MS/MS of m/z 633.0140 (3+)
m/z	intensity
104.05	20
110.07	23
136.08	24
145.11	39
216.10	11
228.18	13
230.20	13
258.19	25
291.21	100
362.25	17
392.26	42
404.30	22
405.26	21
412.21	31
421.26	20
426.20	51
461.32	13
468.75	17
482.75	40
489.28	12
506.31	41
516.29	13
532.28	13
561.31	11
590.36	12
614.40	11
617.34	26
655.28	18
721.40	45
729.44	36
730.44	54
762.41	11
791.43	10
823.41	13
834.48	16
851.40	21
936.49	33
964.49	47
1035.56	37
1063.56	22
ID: [+42.0106]-MMGHRPVLVLSQNTK[+144.1021] (very strong)
PTMs: acetylation on the N-terminus and an iTRAQ 4-plex tag on K15
Intensity explained: 64%
Backbone bonds with an ion: 8 of 14
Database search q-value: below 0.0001
Order taken from the database: M1-R5, P6-V7, S11-Q12
Marked peaks:
* 104.05 = M immonium
* 110.07 = H immonium
* 145.11 = intact tag
* 216.10 = int SQ
* 291.21 = y1
* 392.26 = y2
* 426.20 = b7 2+
* 482.75 = b8 2+
* 489.28 = y3-NH3
* 506.31 = y3
* 532.28 = b9 2+
* 617.34 = y4-NH3
* 655.28 = b5
* 721.40 = y5
* 823.41 = a7
* 834.48 = y6
* 851.40 = b7
* 936.49 = a8
* 964.49 = b8
* 1035.56 = a9
* 1063.56 = b9

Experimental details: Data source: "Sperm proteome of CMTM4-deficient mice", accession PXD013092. The analysed material came from Mus musculus. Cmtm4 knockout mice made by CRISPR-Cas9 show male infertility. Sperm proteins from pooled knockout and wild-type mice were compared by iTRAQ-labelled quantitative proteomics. Sample details: material: sperm; itraq mix: Cmtm4 knockout and wild type. Peptides were generated by digestion with trypsin. The instrument used was Q Exactive.